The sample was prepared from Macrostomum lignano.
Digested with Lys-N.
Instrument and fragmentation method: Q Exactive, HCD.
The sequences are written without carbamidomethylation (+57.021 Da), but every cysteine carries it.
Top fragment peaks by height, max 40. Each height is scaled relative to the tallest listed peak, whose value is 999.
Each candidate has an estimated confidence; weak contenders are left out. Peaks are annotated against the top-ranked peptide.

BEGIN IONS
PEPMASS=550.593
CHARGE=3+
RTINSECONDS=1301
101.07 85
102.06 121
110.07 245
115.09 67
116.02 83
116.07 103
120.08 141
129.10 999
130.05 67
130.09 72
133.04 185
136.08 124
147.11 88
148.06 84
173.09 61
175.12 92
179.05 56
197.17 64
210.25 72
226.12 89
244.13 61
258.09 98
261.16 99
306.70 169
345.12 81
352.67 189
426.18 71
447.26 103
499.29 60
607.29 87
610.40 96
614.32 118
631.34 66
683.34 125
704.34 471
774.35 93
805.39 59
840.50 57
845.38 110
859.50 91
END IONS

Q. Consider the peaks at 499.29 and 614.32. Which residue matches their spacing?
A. That is a gap of 115.03, so it matches aspartate (D) (residue mass 115.03).

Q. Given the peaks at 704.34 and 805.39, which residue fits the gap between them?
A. They sit 101.05 apart, and that matches threonine (T) (residue mass 101.05).

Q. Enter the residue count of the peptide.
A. Number of residues: 15.

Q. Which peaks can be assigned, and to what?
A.
ion	m/z
y(1)	147.11
y(2)	261.16
y(4)	447.26
y(5)	607.29
y(6)	704.34
y(6) 2+	352.67
y(7)	805.39
b(5)	499.29
b(6)	614.32
b(7)	774.35
b(8)	845.38
y(1)-H2O	129.10
y(1)-NH3	130.09
y(2)-NH3	244.13
int PCS	345.12
Imm-C(cam)	133.04

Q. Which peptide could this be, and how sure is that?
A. KALDADCATPCSVNK (confident)

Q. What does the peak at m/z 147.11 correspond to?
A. m/z 147.11, ion y(1), the last residue (K), charge 1+.

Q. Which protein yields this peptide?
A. WSC domain-containing protein (BOX15_Mlig032065g1, A0A267G580), residues 184 to 198 (other genes whose proteins hold it: 4).

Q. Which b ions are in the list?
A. b5, b6, b7 and b8.